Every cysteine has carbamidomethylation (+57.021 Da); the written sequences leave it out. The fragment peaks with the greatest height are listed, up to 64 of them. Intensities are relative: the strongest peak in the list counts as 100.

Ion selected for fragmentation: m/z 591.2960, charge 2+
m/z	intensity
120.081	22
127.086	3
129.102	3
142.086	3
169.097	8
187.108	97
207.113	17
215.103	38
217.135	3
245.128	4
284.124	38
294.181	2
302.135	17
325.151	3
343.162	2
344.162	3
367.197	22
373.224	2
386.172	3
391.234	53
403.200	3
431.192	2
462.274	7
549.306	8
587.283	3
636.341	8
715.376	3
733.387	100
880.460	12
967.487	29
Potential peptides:
1. DVSFPSSAPFK - high
PTMs: none
Theoretical neutral mass: 1180.5764 Da
Error: +0.9 ppm
Share of listed intensity explained: 94%
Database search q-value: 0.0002
Protein: Mucin-1 (MUC1, A0A8C0PE41)
Protein positions: 425-435
Stretches of unproven order: D1-V2, F10-K11
Interpreted peaks: [(120.081, "immonium F"), (129.102, "y1-18"), (169.097, "internal-AP"), (187.108, "a2"), (215.103, "b2"), (217.135, "internal-FP-28"), (245.128, "internal-FP"), (284.124, "b3-18"), (294.181, "y2"), (302.135, "b3"), (343.162, "internal-PSSA"), (367.197, "y7(2+)"), (373.224, "y3-18"), (391.234, "y3"), (403.200, "internal-SAPF"), (431.192, "b4-18"), (462.274, "y4"), (549.306, "y5"), (587.283, "internal-PSSAPF"), (636.341, "y6"), (715.376, "y7-18"), (733.387, "y7"), (880.460, "y8"), (967.487, "y9")]

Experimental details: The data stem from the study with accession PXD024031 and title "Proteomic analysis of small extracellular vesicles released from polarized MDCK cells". Organism of origin: Canis lupus familiaris. Conditions of this sample: strain: MDCK; material: small extracellular vesicles (100,000 g pellet) from conditioned medium; medium: culture medium without fetal bovine serum. Peptides were generated by digestion with trypsin. These spectra were measured on Q Exactive.